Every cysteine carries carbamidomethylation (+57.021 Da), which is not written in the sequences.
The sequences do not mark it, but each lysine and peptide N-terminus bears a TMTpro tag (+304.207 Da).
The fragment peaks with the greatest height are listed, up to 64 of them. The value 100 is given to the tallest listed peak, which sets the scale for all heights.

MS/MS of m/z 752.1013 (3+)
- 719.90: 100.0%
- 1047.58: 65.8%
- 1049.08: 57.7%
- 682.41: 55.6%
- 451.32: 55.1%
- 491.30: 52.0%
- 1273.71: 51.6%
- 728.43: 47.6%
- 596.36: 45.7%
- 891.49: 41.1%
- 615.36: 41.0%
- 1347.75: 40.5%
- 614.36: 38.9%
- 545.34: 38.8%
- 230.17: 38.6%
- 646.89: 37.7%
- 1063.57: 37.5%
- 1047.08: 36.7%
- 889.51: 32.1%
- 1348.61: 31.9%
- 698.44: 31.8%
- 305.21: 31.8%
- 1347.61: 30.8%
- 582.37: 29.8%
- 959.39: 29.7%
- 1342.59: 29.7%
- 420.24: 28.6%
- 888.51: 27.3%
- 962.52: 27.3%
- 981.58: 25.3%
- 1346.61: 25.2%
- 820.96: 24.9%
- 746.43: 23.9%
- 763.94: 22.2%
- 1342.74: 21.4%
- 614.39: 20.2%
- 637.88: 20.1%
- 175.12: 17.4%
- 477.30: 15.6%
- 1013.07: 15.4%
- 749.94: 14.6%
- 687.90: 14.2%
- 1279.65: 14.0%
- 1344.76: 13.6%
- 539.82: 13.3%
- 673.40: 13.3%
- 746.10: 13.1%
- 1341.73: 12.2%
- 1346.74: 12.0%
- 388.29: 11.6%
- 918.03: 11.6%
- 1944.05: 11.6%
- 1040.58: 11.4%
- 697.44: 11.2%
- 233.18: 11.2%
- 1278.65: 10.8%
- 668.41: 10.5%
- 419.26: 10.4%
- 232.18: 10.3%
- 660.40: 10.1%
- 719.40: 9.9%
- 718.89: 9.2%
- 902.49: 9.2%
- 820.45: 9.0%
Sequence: DKEPLTAYNYK (almost certain, 99%)
Modifications: only the fixed ones; Monoisotopic mass: 2253.2827 Da; Share of listed intensity explained: 41%; Backbone bonds with an ion: 9 of 10; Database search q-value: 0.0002; Protein: Multiple inositol polyphosphate phosphatase 1 (MINPP1, Q9UNW1); Protein positions: 386-396; Taxon: Homo sapiens; Neutral mass: 2253.282 Da; Order not shown by the fragments: K2-E3
Ions assigned:
- 719.90: 100.0% = none
- 1047.58: 65.8% = none
- 1049.08: 57.7% = none
- 682.41: 55.6% = b7^2+
- 451.32: 55.1% = y1
- 491.30: 52.0% = b3^2+
- 1273.71: 51.6% = y8
- 728.43: 47.6% = y3
- 596.36: 45.7% = b5^2+
- 891.49: 41.1% = y4
- 615.36: 41.0% = none
- 1347.75: 40.5% = none
- 614.36: 38.9% = none
- 545.34: 38.8% = none
- 230.17: 38.6% = none
- 646.89: 37.7% = b6^2+
- 1063.57: 37.5% = y6
- 1047.08: 36.7% = none
- 889.51: 32.1% = none
- 1348.61: 31.9% = none
- 698.44: 31.8% = none
- 305.21: 31.8% = whole tag
- 1347.61: 30.8% = none
- 582.37: 29.8% = none
- 959.39: 29.7% = none
- 1342.59: 29.7% = none
- 420.24: 28.6% = b1
- 888.51: 27.3% = none
- 962.52: 27.3% = y5
- 981.58: 25.3% = b3
- 1346.61: 25.2% = none
- 820.96: 24.9% = b9^2+
- 746.43: 23.9% = precursor-NH3^3+
- 763.94: 22.2% = b8^2+
- 1342.74: 21.4% = none
- 614.39: 20.2% = y2
- 637.88: 20.1% = b6-H2O^2+
- 175.12: 17.4% = none
- 477.30: 15.6% = none
- 1013.07: 15.4% = none
- 749.94: 14.6% = none
- 687.90: 14.2% = none
- 1279.65: 14.0% = none
- 1344.76: 13.6% = none
- 539.82: 13.3% = b4^2+
- 673.40: 13.3% = b7-H2O^2+
- 746.10: 13.1% = precursor-H2O^3+
- 1341.73: 12.2% = none
- 1346.74: 12.0% = none
- 388.29: 11.6% = none
- 918.03: 11.6% = y10^2+
- 1944.05: 11.6% = none
- 1040.58: 11.4% = none
- 697.44: 11.2% = none
- 233.18: 11.2% = none
- 1278.65: 10.8% = none
- 668.41: 10.5% = none
- 419.26: 10.4% = none
- 232.18: 10.3% = none
- 660.40: 10.1% = none
- 719.40: 9.9% = none
- 718.89: 9.2% = none
- 902.49: 9.2% = b10^2+
- 820.45: 9.0% = none

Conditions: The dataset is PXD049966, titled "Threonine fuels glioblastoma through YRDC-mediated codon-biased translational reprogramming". Sampled organism(s): Homo sapiens. Sample details: strain: GSC456; material: glioblastoma stem cells; health: glioblastoma; fraction: 04. Proteolysis was carried out with trypsin. Fragmentation by HCD; spectra measured on Orbitrap Fusion Lumos.